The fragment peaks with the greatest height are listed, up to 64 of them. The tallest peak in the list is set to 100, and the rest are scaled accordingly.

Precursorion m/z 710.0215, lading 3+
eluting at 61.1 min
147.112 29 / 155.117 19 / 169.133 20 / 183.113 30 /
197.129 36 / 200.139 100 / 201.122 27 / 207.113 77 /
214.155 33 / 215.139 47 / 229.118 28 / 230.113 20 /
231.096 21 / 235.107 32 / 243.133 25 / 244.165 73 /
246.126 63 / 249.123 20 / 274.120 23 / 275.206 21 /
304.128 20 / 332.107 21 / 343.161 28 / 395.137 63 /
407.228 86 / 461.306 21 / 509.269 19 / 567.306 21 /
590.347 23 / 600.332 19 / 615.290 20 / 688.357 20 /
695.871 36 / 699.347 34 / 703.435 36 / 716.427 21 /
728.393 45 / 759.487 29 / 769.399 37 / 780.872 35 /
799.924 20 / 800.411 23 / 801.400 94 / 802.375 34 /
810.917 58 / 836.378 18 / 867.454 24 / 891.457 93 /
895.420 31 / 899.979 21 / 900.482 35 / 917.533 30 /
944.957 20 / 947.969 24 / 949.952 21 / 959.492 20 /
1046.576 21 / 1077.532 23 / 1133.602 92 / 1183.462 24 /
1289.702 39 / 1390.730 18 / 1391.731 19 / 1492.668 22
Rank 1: YAC(cam)ITETGVSEDVIESVKK
Certainty: confident, 99%
Modified residues: carbamidomethylation on C3
Calculated monoisotopic mass: 2127.0406 Da
Mass error: +1.0 ppm
Cleavages seen: 13 of 18
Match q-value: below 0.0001
Taxon: Nasonia vitripennis
Measured neutral mass: 2127.043 Da
Residues the ladder does not order: Y1-A2, T5-E6, G8-V9, D12-V13, S16-V17
Annotated peaks:
* 1133.602 = y10
* 207.113 = a2
* 395.137 = b3
* 810.917 = y15++
* 1289.702 = y12
* 703.435 = y6
* 695.871 = y13++
* 235.107 = b2
* 917.533 = y8
* 147.112 = y1
* 867.454 = y16++
* 590.347 = y5
* 1046.576 = y9
* 275.206 = y2
* 567.306 = y10++
* 332.107 = int(SED)
* 461.306 = y4
* 1391.731 = y13 M+1
* 1390.730 = y13

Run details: The sample is from Nasonia vitripennis. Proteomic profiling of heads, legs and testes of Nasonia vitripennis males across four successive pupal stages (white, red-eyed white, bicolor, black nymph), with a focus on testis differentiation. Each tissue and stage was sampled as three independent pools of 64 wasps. The protein sample was treated with trypsin for digestion. Mass spectrometer: Q Exactive HF.